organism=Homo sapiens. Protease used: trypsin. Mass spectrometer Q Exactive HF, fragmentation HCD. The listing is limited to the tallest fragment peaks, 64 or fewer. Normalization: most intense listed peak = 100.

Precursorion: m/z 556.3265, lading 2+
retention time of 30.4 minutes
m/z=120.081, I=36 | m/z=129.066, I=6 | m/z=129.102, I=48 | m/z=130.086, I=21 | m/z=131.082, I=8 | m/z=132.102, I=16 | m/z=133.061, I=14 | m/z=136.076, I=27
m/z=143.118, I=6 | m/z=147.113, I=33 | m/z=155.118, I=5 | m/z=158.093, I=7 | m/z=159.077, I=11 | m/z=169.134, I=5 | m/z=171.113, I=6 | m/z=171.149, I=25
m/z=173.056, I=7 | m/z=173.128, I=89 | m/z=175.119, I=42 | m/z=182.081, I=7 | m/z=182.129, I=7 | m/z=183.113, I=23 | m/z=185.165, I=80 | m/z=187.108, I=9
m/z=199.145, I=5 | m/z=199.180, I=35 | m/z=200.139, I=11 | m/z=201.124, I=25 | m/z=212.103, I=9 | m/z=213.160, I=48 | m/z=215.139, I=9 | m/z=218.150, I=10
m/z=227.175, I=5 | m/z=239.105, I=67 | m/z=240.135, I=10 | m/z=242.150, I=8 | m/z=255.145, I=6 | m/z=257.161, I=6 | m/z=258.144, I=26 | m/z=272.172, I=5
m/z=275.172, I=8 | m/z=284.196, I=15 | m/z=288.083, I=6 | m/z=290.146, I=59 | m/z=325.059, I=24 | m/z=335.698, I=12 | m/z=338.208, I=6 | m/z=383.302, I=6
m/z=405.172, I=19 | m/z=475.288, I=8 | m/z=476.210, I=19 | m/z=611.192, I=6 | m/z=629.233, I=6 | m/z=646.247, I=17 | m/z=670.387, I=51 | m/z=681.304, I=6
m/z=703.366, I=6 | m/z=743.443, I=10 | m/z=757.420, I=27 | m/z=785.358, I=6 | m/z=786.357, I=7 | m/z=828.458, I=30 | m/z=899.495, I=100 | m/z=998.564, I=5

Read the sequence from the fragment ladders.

The precursor has m/z 556.3265 and charge 2+, which gives a neutral mass of 1110.638 Da.

y series, read from the C-terminus, beginning at water plus a proton (19.018):
y1 175.119: +156.101 = R
y2 272.172: +97.053 = P
y ion 670.387: +398.215 = a gap, left open
y ion 757.420: +87.033 = S
y ion 828.458: +71.038 = A
y ion 899.495: +71.037 = A
y ion 998.564: +99.069 = V
Subtracting the last y ion from MH+: 113.08 = L/I

b ladder, read from the N-terminal end, beginning with a proton (1.007):
b2 213.160: +212.153 = maybe L/I + V; order not shown
b3 284.196: +71.036 = A

Partial sequence: LVAAS(398.215 Da)PR. I and L are not distinguished.

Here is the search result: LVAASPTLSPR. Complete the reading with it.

PTLS accounts for the 398.215 gap (calc. 398.217).
Calculated mass 1110.640 Da; observed 1110.638 Da.

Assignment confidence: firm, 99%
Fragment ions:
ion	m/z
y9	899.495
a2	185.165
y6	670.387
b2	213.160
y1	175.119
y8	828.458
y7	757.420
b3	284.196
y6^2+	335.698
int VAA	242.150
y1-NH3	158.093
y2-NH3	255.145
y10	998.564
y2	272.172